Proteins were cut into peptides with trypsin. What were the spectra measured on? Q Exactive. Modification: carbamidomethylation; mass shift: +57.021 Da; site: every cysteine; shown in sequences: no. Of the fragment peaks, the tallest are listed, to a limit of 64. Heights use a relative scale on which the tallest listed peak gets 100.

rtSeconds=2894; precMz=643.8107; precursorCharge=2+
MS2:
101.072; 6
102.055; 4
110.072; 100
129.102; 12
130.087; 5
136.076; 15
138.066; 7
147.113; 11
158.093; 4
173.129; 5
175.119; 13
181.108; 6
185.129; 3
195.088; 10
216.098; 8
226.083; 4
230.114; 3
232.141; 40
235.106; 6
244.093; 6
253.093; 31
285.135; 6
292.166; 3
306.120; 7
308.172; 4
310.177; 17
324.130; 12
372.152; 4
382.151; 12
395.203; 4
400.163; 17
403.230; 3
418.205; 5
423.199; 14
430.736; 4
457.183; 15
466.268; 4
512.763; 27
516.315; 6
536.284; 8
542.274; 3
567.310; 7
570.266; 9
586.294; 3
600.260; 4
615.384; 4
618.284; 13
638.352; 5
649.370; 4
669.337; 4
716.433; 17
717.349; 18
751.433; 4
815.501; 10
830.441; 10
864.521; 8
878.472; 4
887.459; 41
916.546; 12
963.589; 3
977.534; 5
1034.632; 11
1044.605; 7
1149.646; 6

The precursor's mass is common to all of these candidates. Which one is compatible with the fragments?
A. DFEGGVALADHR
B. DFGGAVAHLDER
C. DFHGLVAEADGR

Choice C, DFHGLVAEADGR. Looking at matched b and y ions, we get 3 for A, 5 for B and 13 for C.

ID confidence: secure, 99%
Peak identities:
m/z 175.119: y1
m/z 232.141: y2
m/z 418.205: y4
m/z 618.284: y6
m/z 717.349: y7
m/z 830.441: y8
m/z 887.459: y9
m/z 512.763: y10(2+)
m/z 586.294: y11(2+)
m/z 400.163: b3
m/z 457.183: b4
m/z 570.266: b5
m/z 669.337: b6
m/z 158.093: y1-NH3
m/z 382.151: b3-H2O
m/z 235.106: a2
m/z 542.274: a5
m/z 195.088: internal HG
m/z 244.093: internal ADG
m/z 285.135: internal FH
m/z 308.172: internal HGL
m/z 102.055: imm E
m/z 110.072: imm H
Further peaks fit a co-eluting peptide: HDAVLIATGVYK, 2+, precursor 643.86. Ions: y1 147.113, b2 253.093, y2 310.177, b3 324.130, b4 423.199, y4 466.268, b5 536.284, y5 567.310, y6 638.352, b6 649.370, y7 751.433, y8 864.521, b9 878.472, y9 963.589, y11 1149.646